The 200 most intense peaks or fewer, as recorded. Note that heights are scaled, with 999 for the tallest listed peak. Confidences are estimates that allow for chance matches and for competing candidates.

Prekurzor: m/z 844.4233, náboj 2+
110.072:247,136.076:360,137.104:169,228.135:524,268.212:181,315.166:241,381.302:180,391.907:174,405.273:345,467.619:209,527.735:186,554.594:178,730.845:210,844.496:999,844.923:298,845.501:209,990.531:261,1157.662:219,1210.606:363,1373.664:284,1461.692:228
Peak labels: 268.212 y2; 405.273 y3; 990.531 y8; 1210.606 y10; 1373.664 y11; 730.845 y12 2+; 228.135 b2; 315.166 b3; 110.072 H immonium; 136.076 Y immonium
Proposed peptides:
- INSYGYGDHYIHIK[Label:13C(6)15N(2)] (confidence 0.90)
Modified residues: a heavy SILAC label on K14
Formula: C72[13C]6H110N18[15N]2O22
Matched intensity: 50%
Bonds covered: 6 of 13
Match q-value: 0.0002
Protein: DnaJ homolog subfamily A member 3, mitochondrial (DNAJA3, Q96EY1)
Position in protein: 396-409
Organism: Homo sapiens
Neutral mass: 1686.832 Da
Order taken from the database: I1-N2, G5-Y6, G7-I11, I13-K14

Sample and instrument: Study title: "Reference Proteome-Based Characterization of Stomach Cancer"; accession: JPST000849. The specimen is from Homo sapiens. Sample details: strain: SNU-16; material: cells; health: stomach cancer; fraction: fraction 6. The protease here was trypsin. Precursors were fragmented using HCD; instrument: Q Exactive.